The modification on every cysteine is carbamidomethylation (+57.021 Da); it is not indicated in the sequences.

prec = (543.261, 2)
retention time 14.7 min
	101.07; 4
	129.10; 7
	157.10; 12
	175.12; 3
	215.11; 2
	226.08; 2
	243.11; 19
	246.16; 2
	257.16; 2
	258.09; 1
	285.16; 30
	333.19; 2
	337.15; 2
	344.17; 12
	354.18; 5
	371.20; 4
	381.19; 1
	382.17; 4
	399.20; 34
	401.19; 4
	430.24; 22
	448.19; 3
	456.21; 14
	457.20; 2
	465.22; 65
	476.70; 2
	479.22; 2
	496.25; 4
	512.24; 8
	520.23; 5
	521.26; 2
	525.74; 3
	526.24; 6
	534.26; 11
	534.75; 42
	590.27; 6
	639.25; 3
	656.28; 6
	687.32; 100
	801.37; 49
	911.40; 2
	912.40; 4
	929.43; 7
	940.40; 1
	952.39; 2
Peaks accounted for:
101.07: imm(Q)
129.10: a2
157.10: b2
175.12: y1
215.11: int. QN-CO
243.11: int. QN
246.16: y2
257.16: a3
258.09: int. PC
285.16: b3
333.19: y3
344.17: y6(2+)
371.20: a4
381.19: b4-H2O
382.17: b4-NH3
399.20: b4
401.19: y7(2+)
430.24: y4
456.21: y8-H2O(2+)
465.22: y8(2+)
479.22: b5-NH3
496.25: b5
534.26: precursor-H2O(2+)
534.75: precursor-NH3(2+)
590.27: y5
639.25: b6-NH3
656.28: b6
687.32: y6
801.37: y7
911.40: b9
912.40: y8-NH3
929.43: y8
Likeliest peptide: GVQNPCPSAR
Reliability: 99%
Other candidates: none close
Bonds covered: 8 of 9; Observed mass: 1084.507 Da; Stretches of unproven order: G1-V2

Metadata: Recorded for this sample: run type: standard. For these spectra the fragmentation method was HCD. These are synthetic peptides, not a digest.